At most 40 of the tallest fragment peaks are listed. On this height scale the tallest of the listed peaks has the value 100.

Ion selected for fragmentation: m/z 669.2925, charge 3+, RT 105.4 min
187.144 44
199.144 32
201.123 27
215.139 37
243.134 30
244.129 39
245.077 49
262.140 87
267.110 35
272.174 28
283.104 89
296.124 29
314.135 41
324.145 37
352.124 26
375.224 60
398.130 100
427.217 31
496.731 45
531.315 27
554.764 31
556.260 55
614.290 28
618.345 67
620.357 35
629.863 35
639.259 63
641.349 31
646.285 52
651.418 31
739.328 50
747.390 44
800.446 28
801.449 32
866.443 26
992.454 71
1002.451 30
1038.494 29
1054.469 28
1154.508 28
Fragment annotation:
262.14 → y2+ +DK
375.22 → y3+ +I
531.32 → y5+ +GV
618.35 → y6+ +S
747.39 → y7+ +E
1154.51 → y10+ +EMM(+15.99)
646.29 → y11++ +H
739.33 → y12++ +W
244.13 → y2-H2O+
614.29 → y11-CH4SO++
283.10 → b3-H2O+
398.13 → b4-H2O+
Top hit: EGNDLWHEMM(+15.99)ESGVIDK (confidence 55%) or EGNDLWHEM(+15.99)MESGVIDK (confidence 40%)

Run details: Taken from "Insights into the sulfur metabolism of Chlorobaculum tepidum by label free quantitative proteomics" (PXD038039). The analysed material came from Chlorobaculum tepidum TLS. Experimental condition: material: whole cell lysate; time: 20 hours post incubation. Protein cleavage by trypsin. Fragmentation = HCD.